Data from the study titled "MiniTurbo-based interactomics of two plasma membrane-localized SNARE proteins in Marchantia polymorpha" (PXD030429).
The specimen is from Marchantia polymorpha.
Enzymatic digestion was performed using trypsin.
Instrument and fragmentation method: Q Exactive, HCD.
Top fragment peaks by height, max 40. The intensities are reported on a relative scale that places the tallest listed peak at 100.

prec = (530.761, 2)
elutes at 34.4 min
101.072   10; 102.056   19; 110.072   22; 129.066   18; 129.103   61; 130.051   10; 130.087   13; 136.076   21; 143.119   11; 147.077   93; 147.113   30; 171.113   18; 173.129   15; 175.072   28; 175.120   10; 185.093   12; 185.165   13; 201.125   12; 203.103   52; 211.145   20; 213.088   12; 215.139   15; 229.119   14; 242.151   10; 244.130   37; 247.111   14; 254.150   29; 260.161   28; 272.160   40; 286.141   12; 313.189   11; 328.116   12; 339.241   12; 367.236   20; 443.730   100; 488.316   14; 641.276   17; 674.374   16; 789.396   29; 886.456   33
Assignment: SSPDDLEAVK
Assignment confidence: 90%
Not ruled out: none found
Mods: none
Chemical formula: C44H73N11O19
Calculated monoisotopic mass: 1059.5084 Da
Matched intensity: 51%
Bonds covered: 4 of 9
Taxon: Marchantia polymorpha
Observed mass: 1059.507 Da
Order not fixed by the main ion series: D5-V9
Peak annotations:
y8++ 443.730
a2 147.077
y1-H2O 129.103
a3 244.130
y8 886.456
y1 147.113
y7 789.396
b2 175.072
imm(E) 102.056
int. PDDLEA 641.276
y6 674.374
y1-NH3 130.087
int. PDD 328.116